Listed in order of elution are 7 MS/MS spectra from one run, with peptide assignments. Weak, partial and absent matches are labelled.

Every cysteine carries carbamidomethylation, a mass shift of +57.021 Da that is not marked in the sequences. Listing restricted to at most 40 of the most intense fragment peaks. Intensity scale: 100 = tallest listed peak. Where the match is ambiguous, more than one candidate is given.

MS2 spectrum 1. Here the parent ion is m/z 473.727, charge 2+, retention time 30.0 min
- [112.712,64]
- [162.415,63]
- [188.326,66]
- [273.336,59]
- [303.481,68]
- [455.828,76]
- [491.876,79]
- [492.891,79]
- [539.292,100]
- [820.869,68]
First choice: M[+15.9949]LM[+15.9949]PSHAK (0.60)
Matched peaks:
* 539.292 = y(5)

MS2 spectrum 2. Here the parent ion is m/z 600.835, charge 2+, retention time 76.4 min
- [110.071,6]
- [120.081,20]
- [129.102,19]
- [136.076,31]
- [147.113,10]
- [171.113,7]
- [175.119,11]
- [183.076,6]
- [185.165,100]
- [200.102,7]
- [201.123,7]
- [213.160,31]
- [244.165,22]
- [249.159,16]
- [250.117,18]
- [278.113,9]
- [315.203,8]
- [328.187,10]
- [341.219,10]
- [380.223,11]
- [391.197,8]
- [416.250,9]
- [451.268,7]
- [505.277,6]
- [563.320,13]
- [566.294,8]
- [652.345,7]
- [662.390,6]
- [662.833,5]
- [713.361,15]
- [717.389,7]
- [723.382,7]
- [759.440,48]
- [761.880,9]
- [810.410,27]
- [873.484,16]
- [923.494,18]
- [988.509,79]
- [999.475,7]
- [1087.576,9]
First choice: LVDNPVFTAPK (0.99)
Matched peaks:
* 120.081 = F immonium
* 129.102 = y(1)-H2O
* 147.113 = y(1)
* 185.165 = a(2)
* 213.160 = b(2)
* 244.165 = y(2)
* 315.203 = y(3)
* 328.187 = b(3)
* 380.223 = y(7)++
* 416.250 = y(4)
* 563.320 = y(5)
* 662.390 = y(6)
* 759.440 = y(7)
* 873.484 = y(8)
* 988.509 = y(9)
* 1087.576 = y(10)

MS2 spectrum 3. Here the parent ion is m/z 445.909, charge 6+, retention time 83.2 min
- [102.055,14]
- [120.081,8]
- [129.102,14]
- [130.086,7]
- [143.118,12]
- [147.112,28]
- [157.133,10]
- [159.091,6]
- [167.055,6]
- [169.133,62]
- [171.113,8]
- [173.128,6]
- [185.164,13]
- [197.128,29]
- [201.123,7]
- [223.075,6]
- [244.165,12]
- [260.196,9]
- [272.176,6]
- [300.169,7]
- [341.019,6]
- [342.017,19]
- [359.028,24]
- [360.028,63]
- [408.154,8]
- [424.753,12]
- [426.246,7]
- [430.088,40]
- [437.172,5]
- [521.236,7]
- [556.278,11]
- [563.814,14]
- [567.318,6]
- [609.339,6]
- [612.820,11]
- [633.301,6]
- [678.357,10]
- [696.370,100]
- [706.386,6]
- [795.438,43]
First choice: LDYRPVHTELIAEGIDPHKIEPK (0.90)
Matched peaks:
* 102.055 = E immonium
* 129.102 = y(1)-H2O
* 130.086 = y(1)-NH3
* 147.112 = y(1)
* 201.123 = a(2)
* 244.165 = y(2)
* 424.753 = y(7)++
* 556.278 = b(9)++
* 567.318 = y(10)++
* 612.820 = b(10)++
* 696.370 = b(12)-NH3++

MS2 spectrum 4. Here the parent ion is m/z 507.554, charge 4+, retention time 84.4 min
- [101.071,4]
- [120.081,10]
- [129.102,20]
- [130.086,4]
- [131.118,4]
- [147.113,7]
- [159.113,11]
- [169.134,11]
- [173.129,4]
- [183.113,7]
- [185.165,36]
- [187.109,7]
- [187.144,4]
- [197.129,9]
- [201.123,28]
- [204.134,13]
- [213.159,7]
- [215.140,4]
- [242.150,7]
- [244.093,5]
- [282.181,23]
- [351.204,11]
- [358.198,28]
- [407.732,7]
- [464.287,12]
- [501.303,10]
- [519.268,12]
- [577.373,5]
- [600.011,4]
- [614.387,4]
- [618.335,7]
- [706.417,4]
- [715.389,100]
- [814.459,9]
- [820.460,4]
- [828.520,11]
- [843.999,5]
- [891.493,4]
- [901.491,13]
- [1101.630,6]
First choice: VIQDTIKKPLANEILFGK (0.99)
Matched peaks:
* 101.071 = Q immonium
* 120.081 = F immonium
* 129.102 = y(1)-H2O
* 130.086 = y(1)-NH3
* 147.113 = y(1)
* 185.165 = a(2)
* 187.109 = y(2)-NH3
* 204.134 = y(2)
* 213.159 = b(2)
* 282.181 = internal-PLA
* 351.204 = y(3)
* 464.287 = y(4)
* 577.373 = y(5)
* 706.417 = y(6)
* 820.460 = y(7)
* 843.999 = y(15)++
* 891.493 = y(8)
* 1101.630 = y(10)
Probably mixed in: ISVPVTWGR, 2+, precursor 507.79. Ions: b(2) 201.123, y(4) 519.268, y(5) 618.335, y(6) 715.389, y(7) 814.459, y(8) 901.491

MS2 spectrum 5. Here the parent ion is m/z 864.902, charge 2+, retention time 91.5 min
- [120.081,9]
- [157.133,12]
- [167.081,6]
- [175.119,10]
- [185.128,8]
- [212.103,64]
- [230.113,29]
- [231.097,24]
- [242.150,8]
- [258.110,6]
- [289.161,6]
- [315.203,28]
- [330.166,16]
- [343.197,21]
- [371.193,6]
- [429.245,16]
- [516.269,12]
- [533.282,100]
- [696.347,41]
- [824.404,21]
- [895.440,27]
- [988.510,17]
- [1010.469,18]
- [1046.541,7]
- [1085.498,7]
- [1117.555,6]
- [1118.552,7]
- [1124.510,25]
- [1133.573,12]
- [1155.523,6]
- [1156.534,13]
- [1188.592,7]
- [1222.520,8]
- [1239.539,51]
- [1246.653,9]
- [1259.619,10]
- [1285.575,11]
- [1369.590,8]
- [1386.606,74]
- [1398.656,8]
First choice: ASAIFDNDAQYPFNR (0.99)
Matched peaks:
* 120.081 = F immonium
* 157.133 = internal-AI-CO
* 175.119 = y(1)
* 185.128 = internal-AI
* 212.103 = b(3)-H2O
* 230.113 = b(3)
* 289.161 = y(2)
* 315.203 = a(4)
* 343.197 = b(4)
* 533.282 = y(4)
* 696.347 = y(5)
* 824.404 = y(6)
* 895.440 = y(7)
* 1010.469 = y(8)
* 1124.510 = y(9)
* 1222.520 = y(10)-NH3
* 1239.539 = y(10)
* 1369.590 = y(11)-NH3
* 1386.606 = y(11)

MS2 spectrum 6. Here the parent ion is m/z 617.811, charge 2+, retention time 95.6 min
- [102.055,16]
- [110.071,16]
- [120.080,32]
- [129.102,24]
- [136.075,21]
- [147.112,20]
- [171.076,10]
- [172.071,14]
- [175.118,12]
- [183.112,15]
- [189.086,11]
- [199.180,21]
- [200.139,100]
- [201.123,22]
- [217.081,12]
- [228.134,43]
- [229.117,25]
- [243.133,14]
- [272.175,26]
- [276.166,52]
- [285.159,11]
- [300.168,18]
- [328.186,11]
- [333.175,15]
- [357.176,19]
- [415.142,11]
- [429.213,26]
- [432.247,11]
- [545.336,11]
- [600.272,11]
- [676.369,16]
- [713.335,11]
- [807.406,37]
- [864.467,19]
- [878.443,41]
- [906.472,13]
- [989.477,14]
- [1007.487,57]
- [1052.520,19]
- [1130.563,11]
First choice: NLEAMMLVADK (0.99)
Matched peaks:
* 102.055 = E immonium
* 129.102 = y(1)-H2O
* 147.112 = y(1)
* 200.139 = a(2)
* 228.134 = b(2)
* 243.133 = internal-LE
* 333.175 = y(3)
* 357.176 = b(3)
* 432.247 = y(4)
* 676.369 = y(6)
* 807.406 = y(7)
* 878.443 = y(8)
* 989.477 = y(9)-H2O
* 1007.487 = y(9)

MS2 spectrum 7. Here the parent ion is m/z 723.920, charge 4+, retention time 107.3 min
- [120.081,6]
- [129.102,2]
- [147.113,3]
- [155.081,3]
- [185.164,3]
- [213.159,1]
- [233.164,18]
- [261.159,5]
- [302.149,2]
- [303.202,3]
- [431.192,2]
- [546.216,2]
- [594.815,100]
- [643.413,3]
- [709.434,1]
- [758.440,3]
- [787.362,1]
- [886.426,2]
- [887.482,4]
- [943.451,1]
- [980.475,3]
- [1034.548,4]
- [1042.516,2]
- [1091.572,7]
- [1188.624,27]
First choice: LTLKNPDEHIILPEIISKEPLGPAVR (0.60)
Matched peaks:
* 709.434 = y(7)
Probably mixed in: FIPGFEDQLVGVK, 2+, precursor 724.89. Ions: y(1) 147.113, b(2) 261.159, y(3) 303.202, y(6) 643.413, y(7) 758.440, y(8) 887.482, y(9) 1034.548, y(10) 1091.572, y(11) 1188.624

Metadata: The sample was digested using trypsin. Precursors were fragmented using HCD; instrument: Orbitrap Exploris 480.